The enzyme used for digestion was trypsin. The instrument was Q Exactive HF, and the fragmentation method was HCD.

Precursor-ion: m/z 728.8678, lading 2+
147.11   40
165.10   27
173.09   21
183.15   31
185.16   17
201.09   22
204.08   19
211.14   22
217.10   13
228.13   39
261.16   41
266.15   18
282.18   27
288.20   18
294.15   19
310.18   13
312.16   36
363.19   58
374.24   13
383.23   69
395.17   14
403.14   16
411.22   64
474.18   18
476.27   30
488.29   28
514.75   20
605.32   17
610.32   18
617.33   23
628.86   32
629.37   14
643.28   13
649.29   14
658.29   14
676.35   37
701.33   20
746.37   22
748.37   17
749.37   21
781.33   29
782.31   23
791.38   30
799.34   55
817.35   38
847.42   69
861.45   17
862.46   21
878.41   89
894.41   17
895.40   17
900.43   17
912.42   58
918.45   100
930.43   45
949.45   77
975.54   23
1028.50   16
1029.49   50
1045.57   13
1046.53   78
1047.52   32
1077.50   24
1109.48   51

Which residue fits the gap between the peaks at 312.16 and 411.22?
The spacing of 99.06 matches valine (V), whose residue mass is 99.07.

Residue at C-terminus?
Lysine, i.e. K.

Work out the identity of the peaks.
ion	m/z
y1 +K	147.11
y2 +N	261.16
y3 +L	374.24
y4 +N	488.29
y5 +E	617.33
y6 +E	746.37
y7 +T	847.42
y8 +A	918.45
b3 +[Gln->pyro-Glu]-QSL	312.16
b4 +V	411.22
b6 +QA	610.32
y9-H2O	1028.50
y9-NH3	1029.49
y9-H2O^2	514.75
b3-H2O	294.15
a4	383.23
int(TEEN)	474.18

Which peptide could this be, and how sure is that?
  [Gln->pyro-Glu]-QSLVQATEENLNK	99%
Probably mixed in: QEHTFSSLFC[Carbamidomethyl]ASDAEISEK, charge 3, m/z 729.33; its peaks: y3 363.19, b3 395.17, y4 476.27, y5 605.32, b5 643.28, y6 676.35, y7 791.38, b7 817.35, y8 878.41, b8 930.43, y9 949.45, b9 1077.50, y10 1109.48